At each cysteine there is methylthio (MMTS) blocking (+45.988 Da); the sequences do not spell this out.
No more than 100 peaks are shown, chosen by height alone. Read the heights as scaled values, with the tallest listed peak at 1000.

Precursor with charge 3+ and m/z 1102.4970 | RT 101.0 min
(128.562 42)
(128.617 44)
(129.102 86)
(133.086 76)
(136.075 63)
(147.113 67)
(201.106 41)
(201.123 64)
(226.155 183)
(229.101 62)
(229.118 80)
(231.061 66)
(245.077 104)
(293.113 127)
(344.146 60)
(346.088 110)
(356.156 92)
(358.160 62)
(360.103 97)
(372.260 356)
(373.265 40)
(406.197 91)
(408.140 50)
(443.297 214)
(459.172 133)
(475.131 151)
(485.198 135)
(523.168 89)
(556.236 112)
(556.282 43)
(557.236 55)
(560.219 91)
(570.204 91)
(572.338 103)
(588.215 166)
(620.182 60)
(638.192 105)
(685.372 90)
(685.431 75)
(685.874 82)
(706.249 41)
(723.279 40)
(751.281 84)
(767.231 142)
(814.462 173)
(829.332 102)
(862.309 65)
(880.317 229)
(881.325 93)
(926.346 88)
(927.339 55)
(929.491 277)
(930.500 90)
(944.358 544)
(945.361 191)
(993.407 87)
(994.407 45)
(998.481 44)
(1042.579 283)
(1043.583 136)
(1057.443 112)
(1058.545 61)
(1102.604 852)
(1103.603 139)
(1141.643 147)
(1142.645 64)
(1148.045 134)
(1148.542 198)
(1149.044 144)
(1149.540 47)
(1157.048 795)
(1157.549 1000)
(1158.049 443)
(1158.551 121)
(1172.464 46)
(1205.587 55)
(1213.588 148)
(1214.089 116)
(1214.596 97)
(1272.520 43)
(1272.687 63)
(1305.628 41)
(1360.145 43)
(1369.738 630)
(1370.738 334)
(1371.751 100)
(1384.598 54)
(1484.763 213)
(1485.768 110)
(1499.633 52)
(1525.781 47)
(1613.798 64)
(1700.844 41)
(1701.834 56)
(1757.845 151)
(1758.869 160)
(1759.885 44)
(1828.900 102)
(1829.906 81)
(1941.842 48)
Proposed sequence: LDDDEYELPGSNEAGSEDPMVIDELEAPKK
Conf.: secure
Close rivals: nothing close
Modified residues: none
Chemical formula: C140H217N33O57S
Precursor mass error: -3.8 ppm
Intensity explained: 76%
Cleavages seen: 23 of 29
Order taken from the database: L1-D2, P9-E13, P28-K29
Fragment matches: y22++ M+1 (1157.549) | y22++ (1157.048) | y12 (1369.738) | y22++ M+2 (1158.049) | y3 (372.260) | y12 M+1 (1370.738) | y9 (1042.579) | y8 (929.491) | b7 (880.317) | y4 (443.297) | y13 (1484.763) | y22-H2O++ M+1 (1148.542) | int PK (226.155) | y7 (814.462) | b5 (588.215) | int DDDE (475.131) | y16 (1757.845) | y23++ (1213.588) | y10 (1141.643) | y22-H2O++ M+2 (1149.044) | y9 M+1 (1043.583) | int PGSNE (485.198) | y22-H2O++ (1148.045) | b4 (459.172) | int EY (293.113) | y22++ M+3 (1158.551) | y23++ M+1 (1214.089) | int PGSNEA (556.236) | int DDD (346.088) | y13 M+1 (1485.768) | int DE (245.077) | y5 (572.338) | y17 (1828.900) | y12 M+2 (1371.751) | y23++ M+2 (1214.596) | int DDE (360.103) | b7 M+1 (881.325) | int PGSN (356.156) | b5-H2O (570.204) | a5 (560.219) | int YEL (406.197) | y8 M+1 (930.500) | y12++ (685.372) | int DDEY (523.168) | b8 (993.407) | y1-H2O (129.102) | b6 (751.281) | y12++ M+1 (685.874) | y17 M+1 (1829.906) | b2 (229.118) | y6 (685.431) | y1 (147.113) | int DD (231.061) | b7-H2O (862.309) | y14 (1613.798) | a2 (201.123) | y10 M+1 (1142.645) | y11 (1272.687) | immonium Y (136.075) | int PM (229.101) | int IDE (358.160) | b3 (344.146) | y15 M+1 (1701.834) | int PGSNEA M+1 (557.236) | int DEY (408.140) | y22-H2O++ M+3 (1149.540) | b8 M+1 (994.407) | int PMVID (556.282) | y15 (1700.844) | int PM-CO (201.106) | y3 M+1 (373.265) | a6 (723.279)

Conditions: The sample analysed here came from Marchantia polymorpha. Proteins were cut into peptides with trypsin. Setup: Orbitrap Exploris 480, HCD.